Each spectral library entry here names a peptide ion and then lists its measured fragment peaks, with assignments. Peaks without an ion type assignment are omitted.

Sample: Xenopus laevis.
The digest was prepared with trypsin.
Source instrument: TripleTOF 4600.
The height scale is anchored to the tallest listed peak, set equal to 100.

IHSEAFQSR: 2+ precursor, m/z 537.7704
m/z 223.16 intensidad 8 a2
m/z 251.15 intensidad 25 b2
m/z 338.18 intensidad 10 b3
m/z 608.32 intensidad 14 y5
m/z 737.36 intensidad 14 y6
m/z 806.38 intensidad 6 y7-H2O
m/z 824.39 intensidad 100 y7
m/z 943.45 intensidad 18 y8-H2O
m/z 961.45 intensidad 4 y8
Conf.: 99%